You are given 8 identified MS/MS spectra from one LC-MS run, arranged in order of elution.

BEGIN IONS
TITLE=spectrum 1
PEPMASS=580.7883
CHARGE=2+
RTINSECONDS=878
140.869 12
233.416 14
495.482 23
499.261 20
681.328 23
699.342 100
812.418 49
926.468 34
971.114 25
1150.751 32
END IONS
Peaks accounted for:
499.261 y4
699.342 y6
812.418 y7
926.468 y8
681.328 y6-H2O
Possible peptides: {"FSNIEASHQK": "90%"}
Mods: none; Chemical formula: C50H77N15O17; Calculated monoisotopic mass: 1159.5622 Da; Precursor mass error: -0.1 ppm; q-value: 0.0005; Protein: HECT domain-containing protein (SS50377_20383, A0A9P8LZF7); Protein positions: 154-163

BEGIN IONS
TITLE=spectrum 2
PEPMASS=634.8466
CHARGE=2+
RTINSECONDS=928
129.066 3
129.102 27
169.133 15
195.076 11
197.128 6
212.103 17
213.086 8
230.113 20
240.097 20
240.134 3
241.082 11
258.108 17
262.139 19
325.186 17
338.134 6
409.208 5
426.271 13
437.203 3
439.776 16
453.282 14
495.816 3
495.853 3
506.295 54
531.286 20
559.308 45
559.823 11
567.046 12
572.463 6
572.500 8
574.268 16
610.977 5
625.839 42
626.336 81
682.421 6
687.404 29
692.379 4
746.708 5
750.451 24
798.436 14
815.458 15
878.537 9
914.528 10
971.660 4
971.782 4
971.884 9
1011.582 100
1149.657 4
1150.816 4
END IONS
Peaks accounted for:
262.139 y2
559.308 y5
687.404 y6
815.458 y7
914.528 y8
1011.582 y9
506.295 y9(2+)
258.108 b2
798.436 y7-NH3
240.097 b2-H2O
241.082 b2-NH3
338.134 b3-NH3
437.203 b4-NH3
230.113 a2
625.839 p-H2O(2+)
626.336 p-NH3(2+)
169.133 int. PV-CO
197.128 int. PV
325.186 int. PVQ
426.271 int. KPSI
453.282 int. PVQK
Possible peptides: {"QEPVQKPSIKD": "99%"}
Mods: none; Chemical formula: C55H93N15O19; Calculated monoisotopic mass: 1267.6772 Da; Precursor mass error: +1.1 ppm; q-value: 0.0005

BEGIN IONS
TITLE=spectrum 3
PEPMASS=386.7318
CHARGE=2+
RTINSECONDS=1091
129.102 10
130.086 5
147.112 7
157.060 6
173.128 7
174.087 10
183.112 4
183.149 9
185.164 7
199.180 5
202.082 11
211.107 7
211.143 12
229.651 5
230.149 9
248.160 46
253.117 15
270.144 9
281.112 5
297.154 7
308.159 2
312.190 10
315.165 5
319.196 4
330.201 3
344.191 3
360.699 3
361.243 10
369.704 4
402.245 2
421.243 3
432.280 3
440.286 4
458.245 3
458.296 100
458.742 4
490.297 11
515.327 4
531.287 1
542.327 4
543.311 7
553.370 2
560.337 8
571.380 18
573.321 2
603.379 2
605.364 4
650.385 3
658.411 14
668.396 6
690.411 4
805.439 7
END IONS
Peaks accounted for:
147.112 y1
248.160 y2
361.243 y3
458.296 y4
229.651 y4(2+)
571.380 y5
658.411 y6
202.082 b2
315.165 b3
129.102 y1-H2O
130.086 y1-NH3
230.149 y2-H2O
440.286 y4-H2O
553.370 y5-H2O
297.154 b3-H2O
174.087 a2
183.149 int. LP-CO
211.143 int. LP
312.190 int. PIT
Possible peptides: {"NSLPITK": "99%"}
Mods: none; Chemical formula: C34H61N9O11; Calculated monoisotopic mass: 771.4491 Da; Precursor mass error: -0.0 ppm; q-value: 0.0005; Protein: Alanine--tRNA ligase (SS50377_12389, V6LRW9); Protein positions: 680-686

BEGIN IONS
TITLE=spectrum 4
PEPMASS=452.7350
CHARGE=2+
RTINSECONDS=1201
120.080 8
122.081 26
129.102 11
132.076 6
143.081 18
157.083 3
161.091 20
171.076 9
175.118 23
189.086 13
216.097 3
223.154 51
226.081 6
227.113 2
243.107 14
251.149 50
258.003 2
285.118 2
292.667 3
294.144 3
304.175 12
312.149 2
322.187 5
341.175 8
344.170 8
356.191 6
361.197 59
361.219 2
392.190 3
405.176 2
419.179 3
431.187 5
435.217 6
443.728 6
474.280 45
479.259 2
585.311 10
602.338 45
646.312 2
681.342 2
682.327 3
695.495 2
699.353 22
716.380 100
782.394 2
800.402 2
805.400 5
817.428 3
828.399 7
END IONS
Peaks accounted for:
175.118 y1
361.197 y2
474.280 y3
602.338 y4
716.380 y5
817.428 y6
189.086 b2
431.187 b4
344.170 y2-NH3
585.311 y4-NH3
699.353 y5-NH3
800.402 y6-NH3
171.076 b2-H2O
285.118 b3-H2O
161.091 a2
443.728 p-H2O(2+)
216.097 int. TN
243.107 int. NQ
356.191 int. NQI
Possible peptides: {"STNQIWR": "99%"}
Mods: none; Chemical formula: C39H61N13O12; Calculated monoisotopic mass: 903.4563 Da; Precursor mass error: -0.9 ppm; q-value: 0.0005; Protein: WD40 repeat protein (SS50377_12331, V6LV98); Protein positions: 1174-1180

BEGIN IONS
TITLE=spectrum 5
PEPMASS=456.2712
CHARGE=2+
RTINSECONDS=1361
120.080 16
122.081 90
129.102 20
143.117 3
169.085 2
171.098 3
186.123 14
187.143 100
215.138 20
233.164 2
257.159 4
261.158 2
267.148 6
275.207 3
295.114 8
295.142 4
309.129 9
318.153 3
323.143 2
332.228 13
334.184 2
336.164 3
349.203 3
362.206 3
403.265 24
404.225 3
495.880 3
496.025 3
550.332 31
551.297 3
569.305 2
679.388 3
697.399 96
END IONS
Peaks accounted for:
275.207 y2
332.228 y3
403.265 y4
550.332 y5
697.399 y6
349.203 y6(2+)
215.138 b2
362.206 b3
129.102 y1-H2O
187.143 a2
186.123 int. GK
233.164 int. LF-CO
257.159 int. AGK
261.158 int. LF
267.148 int. FF-CO
295.142 int. FF
404.225 int. FAGK
120.080 Imm-F
Possible peptides: {"TLFFAGKK": "99%"}
Mods: none; Chemical formula: C45H70N10O10; Calculated monoisotopic mass: 910.5276 Da; Precursor mass error: +0.2 ppm; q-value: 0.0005

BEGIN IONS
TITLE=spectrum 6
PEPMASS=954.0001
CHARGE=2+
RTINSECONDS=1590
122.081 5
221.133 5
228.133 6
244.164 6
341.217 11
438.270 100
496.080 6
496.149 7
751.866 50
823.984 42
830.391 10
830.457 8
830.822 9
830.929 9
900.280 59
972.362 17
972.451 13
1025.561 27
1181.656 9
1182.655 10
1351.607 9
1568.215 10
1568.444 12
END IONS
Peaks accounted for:
244.164 y2
341.217 y3
438.270 y4
1025.561 y9
1181.656 y11
228.133 b3
1182.655 y11 13C
Possible peptides: {"AVGASGPGEGVPDVYIPPPK": "90%"}
Mods: none; Chemical formula: C87H135N21O27; Calculated monoisotopic mass: 1905.9836 Da; Precursor mass error: +1.1 ppm; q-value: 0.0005

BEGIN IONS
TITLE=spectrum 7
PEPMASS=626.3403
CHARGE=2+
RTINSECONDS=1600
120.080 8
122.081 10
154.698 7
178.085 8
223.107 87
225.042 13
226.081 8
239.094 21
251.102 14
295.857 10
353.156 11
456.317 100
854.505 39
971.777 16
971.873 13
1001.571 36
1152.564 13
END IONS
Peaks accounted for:
456.317 y4
854.505 y8
1001.571 y9
251.102 b2
223.107 a2
120.080 Imm-F
Possible peptides: {"SYFGNQVPLVK": "90%"}
Mods: none; Chemical formula: C59H90N14O16; Calculated monoisotopic mass: 1250.6659 Da; Precursor mass error: +0.1 ppm; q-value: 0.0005; Protein: Peptidase M14 like family protein (SS50377_11289, V6LYA1); Protein positions: 359-369

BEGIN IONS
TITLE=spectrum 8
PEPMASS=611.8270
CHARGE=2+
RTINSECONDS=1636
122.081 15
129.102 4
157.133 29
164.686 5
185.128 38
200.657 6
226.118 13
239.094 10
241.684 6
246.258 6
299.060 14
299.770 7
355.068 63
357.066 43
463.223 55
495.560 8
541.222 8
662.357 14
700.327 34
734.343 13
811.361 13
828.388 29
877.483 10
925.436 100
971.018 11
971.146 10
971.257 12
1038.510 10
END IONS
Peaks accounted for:
700.327 y5
828.388 y6
925.436 y7
463.223 y7(2+)
185.128 b2
129.102 y1-H2O
811.361 y6-NH3
157.133 a2
226.118 int. PQ
Possible peptides: {"AILPQYFQDK": "90%"}
Mods: none; Chemical formula: C58H87N13O16; Calculated monoisotopic mass: 1221.6394 Da; Precursor mass error: +0.1 ppm; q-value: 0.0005; Protein: DNA-directed RNA polymerase subunit beta (SS50377_15274, V6LKF2); Protein positions: 307-316

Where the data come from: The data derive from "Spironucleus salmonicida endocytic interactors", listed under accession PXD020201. The sample comes from Spironucleus salmonicida. Recorded for this sample: extract: native anti-HA co-immunoprecipitation eluate. Peptides were generated by digestion with trypsin. For these measurements the instrument was Orbitrap Fusion Lumos.